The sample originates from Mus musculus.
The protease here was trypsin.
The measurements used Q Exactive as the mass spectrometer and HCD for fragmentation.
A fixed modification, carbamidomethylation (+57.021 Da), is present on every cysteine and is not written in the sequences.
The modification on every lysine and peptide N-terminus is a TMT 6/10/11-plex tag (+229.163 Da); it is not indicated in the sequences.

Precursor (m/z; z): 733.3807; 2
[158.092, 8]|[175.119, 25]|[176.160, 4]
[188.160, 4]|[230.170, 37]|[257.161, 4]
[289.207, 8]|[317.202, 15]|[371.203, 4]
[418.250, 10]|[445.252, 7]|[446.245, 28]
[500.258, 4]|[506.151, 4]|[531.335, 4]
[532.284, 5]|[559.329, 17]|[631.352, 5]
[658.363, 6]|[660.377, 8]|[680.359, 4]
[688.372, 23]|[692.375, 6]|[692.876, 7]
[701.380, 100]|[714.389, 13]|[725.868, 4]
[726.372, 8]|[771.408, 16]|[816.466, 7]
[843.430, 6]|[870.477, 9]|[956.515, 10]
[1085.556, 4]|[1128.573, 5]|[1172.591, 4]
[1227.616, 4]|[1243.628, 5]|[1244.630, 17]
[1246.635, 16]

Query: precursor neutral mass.
A neutral mass of 1464.747 Da follows from (m/z − 1.00728) × 2.

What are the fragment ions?
175.119 y1 +R, 445.252 y4 +GNV, 532.284 y5 +S, 631.352 y6 +V, 317.202 b1 +S, 446.245 b2 +E, 559.329 b3 +L, 688.372 b4 +E, 158.092 y1-NH3, 257.161 y2-NH3, 371.203 y3-NH3, 714.389 y7-CH4SO, 843.430 y8-CH4SO, 956.515 y9-CH4SO, 1085.556 y10-CH4SO, 771.408 b5-CH4SO, 870.477 b6-CH4SO, 1128.573 b9-CH4SO, 289.207 a1, 418.250 a2, 531.335 a3, 660.377 a4, 701.380 p-CH4SO++, 230.170 intact tag

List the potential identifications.
#1 SELEM[Oxidation]VSGNVR | 0.99

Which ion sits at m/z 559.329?
m/z 559.329 = b3; the first 3 residues (SEL), charge 1+.